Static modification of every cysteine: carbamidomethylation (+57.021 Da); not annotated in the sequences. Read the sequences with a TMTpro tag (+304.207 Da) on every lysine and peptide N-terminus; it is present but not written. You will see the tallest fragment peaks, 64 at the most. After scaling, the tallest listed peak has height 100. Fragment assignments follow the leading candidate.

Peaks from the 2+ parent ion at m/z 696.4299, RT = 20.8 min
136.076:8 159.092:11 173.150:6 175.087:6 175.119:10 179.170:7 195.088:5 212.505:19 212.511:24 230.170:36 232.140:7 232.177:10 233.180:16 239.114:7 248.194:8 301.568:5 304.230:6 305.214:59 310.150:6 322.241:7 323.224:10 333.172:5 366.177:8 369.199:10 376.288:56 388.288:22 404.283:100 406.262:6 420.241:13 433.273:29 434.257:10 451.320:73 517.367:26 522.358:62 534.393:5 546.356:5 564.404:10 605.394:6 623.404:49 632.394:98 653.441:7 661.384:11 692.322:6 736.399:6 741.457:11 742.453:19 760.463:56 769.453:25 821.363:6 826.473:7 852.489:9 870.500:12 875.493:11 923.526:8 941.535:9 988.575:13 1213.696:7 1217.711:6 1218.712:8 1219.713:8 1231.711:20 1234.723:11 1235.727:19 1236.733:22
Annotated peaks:
451.320,y1
522.358,y2
623.404,y3
760.463,y4
875.493,y5
988.575,y6
404.283,b1
517.367,b2
632.394,b3
769.453,b4
870.500,b5
941.535,b6
605.394,y3-H2O
742.453,y4-H2O
852.489,b5-H2O
923.526,b6-H2O
376.288,a1
741.457,a4
239.114,int(HT)
310.150,int(HTA)
366.177,int(LDH)
305.214,cleaved tag
Plausible peptides:
  VLDHTAK (prob. 99%)
Mods: only the fixed ones; Bond coverage: 6 of 6; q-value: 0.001; From protein: Sacsin (Sacs, D4A1D3); Precursor neutral mass: 1390.845 Da

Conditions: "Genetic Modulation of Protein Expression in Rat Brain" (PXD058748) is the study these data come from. In terms of species, the sample is from Rattus norvegicus. Digestion: trypsin. Mass spectrometer Orbitrap Fusion, fragmentation HCD.